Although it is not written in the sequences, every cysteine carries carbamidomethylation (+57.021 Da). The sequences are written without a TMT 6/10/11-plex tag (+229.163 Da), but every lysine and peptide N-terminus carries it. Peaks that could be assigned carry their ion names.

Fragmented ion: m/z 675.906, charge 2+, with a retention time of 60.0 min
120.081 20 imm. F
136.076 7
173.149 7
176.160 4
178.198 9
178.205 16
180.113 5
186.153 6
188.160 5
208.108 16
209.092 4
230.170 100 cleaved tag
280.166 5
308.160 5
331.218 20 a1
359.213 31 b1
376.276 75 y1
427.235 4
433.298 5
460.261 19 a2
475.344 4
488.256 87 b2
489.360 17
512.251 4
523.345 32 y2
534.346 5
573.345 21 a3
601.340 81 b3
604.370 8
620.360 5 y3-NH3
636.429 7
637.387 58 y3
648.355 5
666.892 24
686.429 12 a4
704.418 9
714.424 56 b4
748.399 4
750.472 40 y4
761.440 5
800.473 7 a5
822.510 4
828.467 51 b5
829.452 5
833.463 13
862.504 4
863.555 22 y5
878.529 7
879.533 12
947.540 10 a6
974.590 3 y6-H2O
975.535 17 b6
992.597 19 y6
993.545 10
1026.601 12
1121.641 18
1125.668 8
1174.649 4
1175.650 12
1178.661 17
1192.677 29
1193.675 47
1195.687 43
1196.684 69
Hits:
* EELINFK [high]
Modified residues: only the fixed ones | Chemical formula: C57[13C]8H105N11[15N]2O17 | Theoretical neutral mass: 1349.7960 Da | Species: Mus musculus

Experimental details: The analysed material came from Mus musculus. Experimental condition: run type: fraction series; material: liver; genotype: Hlcs floxed; time: 24 h fasted; tmt mix: eGFP-injected control and iCre-injected Hlcs liver knockout; fraction: 6. The enzyme used for digestion was trypsin. The peptide ions were fragmented by HCD; the mass spectrometer was Orbitrap Fusion Lumos.